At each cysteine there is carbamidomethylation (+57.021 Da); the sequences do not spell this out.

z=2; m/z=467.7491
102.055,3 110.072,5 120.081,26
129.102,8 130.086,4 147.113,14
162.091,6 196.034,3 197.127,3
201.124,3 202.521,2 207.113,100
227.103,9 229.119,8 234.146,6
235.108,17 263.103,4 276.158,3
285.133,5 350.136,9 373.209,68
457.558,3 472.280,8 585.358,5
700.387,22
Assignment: SFDLVPEK - firm
Calculated monoisotopic mass: 933.4807 Da
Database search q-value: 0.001
Protein's organism: Ramazzottius varieornatus
Observed mass: 933.484 Da
Residues the ladder does not order: S1-F2
Fragment ions: 102.055 = imm E | 120.081 = imm F | 129.102 = y1-H2O | 130.086 = y1-NH3 | 147.113 = y1 | 197.127 = int. VP | 201.124 = int. DL-CO | 207.113 = a2 | 227.103 = int. PE | 229.119 = int. DL | 235.108 = b2 | 263.103 = int. FD | 276.158 = y2 | 350.136 = b3 | 373.209 = y3 | 472.280 = y4 | 585.358 = y5 | 700.387 = y6

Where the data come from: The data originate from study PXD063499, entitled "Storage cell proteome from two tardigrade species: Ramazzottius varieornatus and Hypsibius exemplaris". Species in the dataset: Ramazzottius varieornatus and Hypsibius exemplaris. Two tardigrade species with different desiccation tolerance were compared by proteomics of their isolated storage cells, aiming to identify protein differences that could explain the tolerance disparity. Storage cells were isolated from starved adult animals of each species. Conditions of this sample: material: storage cells; treatment: starved 48 h. The protease here was trypsin. Note that the data were acquired on Orbitrap Exploris 480 with HCD fragmentation.